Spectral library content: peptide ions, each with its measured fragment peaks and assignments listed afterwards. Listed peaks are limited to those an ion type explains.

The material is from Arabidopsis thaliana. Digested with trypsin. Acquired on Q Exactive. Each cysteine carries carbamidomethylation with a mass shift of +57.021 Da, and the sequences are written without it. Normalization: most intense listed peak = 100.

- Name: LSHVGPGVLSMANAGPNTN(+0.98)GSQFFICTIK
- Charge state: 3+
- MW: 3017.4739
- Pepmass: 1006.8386
#m/z;RelativeIntensity;annotation
1684.80;51;y(15)
1627.78;63;y(14)
1416.68;48;y(12)
1391.71;87;b(15)
1334.69;74;b(14)
1315.64;82;y(11)
1263.65;39;b(13)
1200.60;96;y(10)
1149.60;37;b(12)
1143.58;29;y(9)
1078.57;26;b(11)
1056.55;25;y(8)
928.50;59;y(7)
860.50;56;b(9)
814.39;58;y(14)^2
805.88;31;y(14)-NH3^2
805.39;24;y(14)-H2O^2
781.43;59;y(6)
747.41;56;b(8)
634.36;50;y(5)
521.27;100;y(4)
437.25;34;b(4)
338.18;36;b(3)
212.10;24;PN internal
$$$$
Confidence in the match: 99%

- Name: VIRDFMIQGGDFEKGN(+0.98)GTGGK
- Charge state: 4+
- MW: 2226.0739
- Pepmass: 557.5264
#m/z;RelativeIntensity;annotation
1224.54;4;y(13)
995.47;4;y(10)
875.48;22;b(7)
848.42;6;y(9)
847.49;14;a(7)
762.40;100;b(6)
734.40;24;a(6)
733.35;5;y(15)^2
719.37;15;y(8)
676.81;15;y(14)^2
668.30;53;y(14)-NH3^2
667.80;15;y(14)-H2O^2
631.36;27;b(5)
612.78;47;y(13)^2
603.36;6;a(5)
591.27;27;y(7)
584.27;4;y(12)^2
573.26;4;y(7)-H2O
534.25;8;y(6)
498.24;11;y(10)^2
484.29;8;b(4)
419.22;18;y(5)
261.16;8;y(3)
242.15;5;IQ internal
204.13;6;y(2)
$$$$
Confidence in the match: 99%